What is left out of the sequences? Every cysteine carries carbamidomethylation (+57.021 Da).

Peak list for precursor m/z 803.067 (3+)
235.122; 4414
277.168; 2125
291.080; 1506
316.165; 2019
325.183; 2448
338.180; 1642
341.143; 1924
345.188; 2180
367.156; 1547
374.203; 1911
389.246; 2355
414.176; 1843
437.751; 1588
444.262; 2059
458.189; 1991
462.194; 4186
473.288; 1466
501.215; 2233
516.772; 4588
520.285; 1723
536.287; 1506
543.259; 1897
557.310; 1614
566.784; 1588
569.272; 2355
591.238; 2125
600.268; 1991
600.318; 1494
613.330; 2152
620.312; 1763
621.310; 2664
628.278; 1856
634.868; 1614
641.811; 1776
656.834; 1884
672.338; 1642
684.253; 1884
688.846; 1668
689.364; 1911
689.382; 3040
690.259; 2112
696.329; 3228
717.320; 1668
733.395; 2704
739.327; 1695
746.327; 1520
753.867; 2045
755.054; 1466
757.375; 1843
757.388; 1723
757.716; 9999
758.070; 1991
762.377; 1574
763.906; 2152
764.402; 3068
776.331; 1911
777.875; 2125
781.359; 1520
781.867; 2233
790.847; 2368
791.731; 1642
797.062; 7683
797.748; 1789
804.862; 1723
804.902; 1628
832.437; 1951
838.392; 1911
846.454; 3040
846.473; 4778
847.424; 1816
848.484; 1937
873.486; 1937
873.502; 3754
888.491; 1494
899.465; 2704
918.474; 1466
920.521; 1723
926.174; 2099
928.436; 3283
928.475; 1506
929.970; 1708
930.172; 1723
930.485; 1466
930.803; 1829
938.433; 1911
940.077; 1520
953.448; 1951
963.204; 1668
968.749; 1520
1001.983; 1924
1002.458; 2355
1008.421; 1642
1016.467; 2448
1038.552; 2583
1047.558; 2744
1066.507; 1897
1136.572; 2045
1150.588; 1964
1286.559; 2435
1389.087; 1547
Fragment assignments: y_3+ at 389.246, y_5+ at 689.382, y_5++ at 345.188, y_7+ at 873.502, y_13++ at 781.359, y_16++ at 929.970, y_20+++ at 757.375, b_2+ at 235.122, b_6+ at 620.312, b_7+ at 733.395, b_8+ at 846.473, b_10++ at 516.772, b_17++ at 928.436, b_19++ at 1066.507, y_5-NH3+ at 672.338, precursor-H2O+++ at 797.062, int PQV at 325.183, y_13++ 13C at 781.867
Best match: HPQVSALLGEEDEEALHYLTR
Posterior probability: 0.98
Mods: none
Chemical formula: C105H163N29O36
Monoisotopic mass: 2406.1816 Da
Intensity explained: 24%
Bond coverage: 12 of 20
Protein: Protein SET (SET, Q01105)
Protein positions: 102-122
Precursor neutral mass: 2406.179 Da
Termini: one end was not made by the enzyme

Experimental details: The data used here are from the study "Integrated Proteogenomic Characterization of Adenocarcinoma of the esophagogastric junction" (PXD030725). In terms of species, the sample is from Homo sapiens. The sample: material: esophagogastric junction tissue. Digestion protease: trypsin. Which instrument? autoflex.